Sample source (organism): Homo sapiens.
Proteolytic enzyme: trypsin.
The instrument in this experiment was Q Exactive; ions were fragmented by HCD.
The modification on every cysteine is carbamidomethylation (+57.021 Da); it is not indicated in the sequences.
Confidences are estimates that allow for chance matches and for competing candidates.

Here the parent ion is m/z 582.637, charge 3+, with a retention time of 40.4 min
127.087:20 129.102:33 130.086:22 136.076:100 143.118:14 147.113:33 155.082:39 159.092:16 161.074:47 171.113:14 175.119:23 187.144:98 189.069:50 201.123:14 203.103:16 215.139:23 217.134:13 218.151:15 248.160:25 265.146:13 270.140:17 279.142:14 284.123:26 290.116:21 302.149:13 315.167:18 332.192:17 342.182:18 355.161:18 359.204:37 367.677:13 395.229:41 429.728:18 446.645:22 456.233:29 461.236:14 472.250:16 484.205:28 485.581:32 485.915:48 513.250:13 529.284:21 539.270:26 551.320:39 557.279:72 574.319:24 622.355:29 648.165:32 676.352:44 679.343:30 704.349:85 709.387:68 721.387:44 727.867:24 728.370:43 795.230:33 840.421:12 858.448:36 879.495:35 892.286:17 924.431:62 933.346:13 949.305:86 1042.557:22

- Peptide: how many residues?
  Residues: 16.

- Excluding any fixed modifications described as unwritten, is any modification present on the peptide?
  Nope.

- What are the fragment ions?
  y(1) +K	147.113
y(2) +T	248.160
y(3) +F	395.229
y(5) +GV	551.320
y(6) +A	622.355
y(7) +S	709.387
y(9) +GL	879.495
y(10) +Y	1042.557
b(4)	456.233
b(5) +T	557.279
b(5)^2+	279.142
b(6) +F	704.349
b(8) +YG	924.431
y(1)-18	129.102
y(1)-17	130.086
b(5)-18	539.270
b(5)-18^2+	270.140
a(5)	529.284
a(6)	676.352
int(SAGV)	315.167
immonium Y	136.076

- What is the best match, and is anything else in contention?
  RANNTFYGLSAGVFTK [almost certain]

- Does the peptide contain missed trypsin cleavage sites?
  1, on the C-terminal side of R1.

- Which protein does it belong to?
  Aldehyde dehydrogenase 1A1 (ALDH1A1, P00352), residues 420 to 435.

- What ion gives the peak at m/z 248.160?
  The annotation at m/z 248.160 is y(2), which stands for the last 2 residues (TK), charge 1+.